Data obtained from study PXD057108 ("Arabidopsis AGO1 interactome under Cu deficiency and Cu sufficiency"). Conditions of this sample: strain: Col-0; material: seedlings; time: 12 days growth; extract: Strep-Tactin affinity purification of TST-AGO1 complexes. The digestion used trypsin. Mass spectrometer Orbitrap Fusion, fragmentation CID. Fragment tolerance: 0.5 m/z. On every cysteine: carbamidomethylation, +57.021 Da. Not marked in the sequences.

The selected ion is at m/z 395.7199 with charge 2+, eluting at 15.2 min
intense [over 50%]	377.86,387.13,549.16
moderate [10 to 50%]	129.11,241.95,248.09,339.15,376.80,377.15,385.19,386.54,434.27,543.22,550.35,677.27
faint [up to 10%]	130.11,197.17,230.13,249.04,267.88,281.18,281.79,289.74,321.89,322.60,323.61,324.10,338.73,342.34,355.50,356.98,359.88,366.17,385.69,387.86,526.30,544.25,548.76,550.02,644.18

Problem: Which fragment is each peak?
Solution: 129.11: y1-H2O, 230.13: y2-H2O, 248.09: y2, 322.60: b6++, 339.15: b3-H2O or y6++, 377.15: y3, 387.13: prec-H2O++, 434.27: y4, 526.30: b5-NH3, 543.22: b5, 544.25: b5 iso1, 549.16: y5, 550.02: y5 iso1, 644.18: b6, 677.27: y6

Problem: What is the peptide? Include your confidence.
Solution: IKDGETK
Est. probability: 99%

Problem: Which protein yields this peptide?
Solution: Heat shock 70 kDa protein BIP1 (BIP1, Q9LKR3), residues 138 to 144; number of other genes with the same peptide: 4.

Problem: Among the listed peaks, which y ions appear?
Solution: y2, y3, y4, y5 and y6.